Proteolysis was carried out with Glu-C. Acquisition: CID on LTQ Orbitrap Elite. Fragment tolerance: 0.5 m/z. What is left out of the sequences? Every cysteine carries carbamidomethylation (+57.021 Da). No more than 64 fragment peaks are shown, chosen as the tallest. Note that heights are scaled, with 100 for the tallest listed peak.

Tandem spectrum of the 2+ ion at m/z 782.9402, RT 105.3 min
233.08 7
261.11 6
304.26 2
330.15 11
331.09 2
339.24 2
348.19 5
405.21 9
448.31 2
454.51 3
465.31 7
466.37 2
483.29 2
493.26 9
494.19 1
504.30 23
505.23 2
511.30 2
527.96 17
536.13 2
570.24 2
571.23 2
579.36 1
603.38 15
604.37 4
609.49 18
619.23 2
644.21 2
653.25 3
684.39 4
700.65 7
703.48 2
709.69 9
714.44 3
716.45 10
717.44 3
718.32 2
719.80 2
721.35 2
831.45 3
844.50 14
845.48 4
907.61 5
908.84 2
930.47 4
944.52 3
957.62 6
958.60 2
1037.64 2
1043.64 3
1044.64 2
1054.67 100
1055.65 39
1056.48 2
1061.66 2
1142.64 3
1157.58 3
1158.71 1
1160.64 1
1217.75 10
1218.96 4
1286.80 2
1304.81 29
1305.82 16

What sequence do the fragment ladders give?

Given a precursor m/z of 782.9402 and a charge of 2+, the neutral mass equals 1563.866 Da.

y-ion series, C-terminus onward, starting at 19.018 (water plus a proton):
y2 304.26: +285.24 = a gap, perhaps E + R, or V + W
y3 405.21: +100.95 = T
y4 504.30: +99.09 = V
y5 603.38: +99.08 = V
y6 716.45: +113.07 = L/I
y7 844.50: +128.05 = K/Q
y8 957.62: +113.12 = L/I
y9 1054.67: +97.05 = P
y10 1217.75: +163.08 = Y
y11 1304.81: +87.06 = S
How far from the last y ion to MH+? 260.06 = a gap, perhaps E + M, or F + L/I, or L/I + M(+15.99), or P + Y

The b series goes from the N-terminus, and its starting value is a proton (1.007):
b2 261.11: +260.10 = a gap, perhaps E + M, or F + L/I, or L/I + M(+15.99), or P + Y
b3 348.19: +87.08 = S
b4 511.30: +163.11 = Y
b ion 1061.66: +550.36 = an unassigned stretch

Sequence with mass gaps: {260.10}SYPL(K/Q)LVVT{285.24}. Each L may be isoleucine.

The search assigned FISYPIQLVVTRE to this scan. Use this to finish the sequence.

FI accounts for the 260.10 gap (calc. 260.152).
RE accounts for the 285.24 gap (calc. 285.144).
The peptide's calculated mass is 1563.866 Da.

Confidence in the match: 99%
Labelled peaks: y2 +RE at 304.26, y3 +T at 405.21, y4 +V at 504.30, y5 +V at 603.38, y6 +L at 716.45, y7 +Q at 844.50, y8 +I at 957.62, y9 +P at 1054.67, y9++ at 527.96, y10 +Y at 1217.75, y10++ at 609.49, y11 +S at 1304.81, b2 +FI at 261.11, b3 +S at 348.19, b4 +Y at 511.30, b9 at 1061.66, y9-NH3 at 1037.64, b3-H2O at 330.15, b4-H2O at 493.26, b7-H2O at 831.45, b8-H2O at 944.52, b9-H2O at 1043.64, b10-H2O at 1142.64, a2 at 233.08, a4 at 483.29, y12++ or b12++ at 709.69, b4-H2O iso1 at 494.19, y4 iso1 at 505.23, y5 iso1 at 604.37, y6 iso1 at 717.44, y7 iso1 at 845.48, y8 iso1 at 958.60, y9 iso1 at 1055.65, y11 iso1 at 1305.82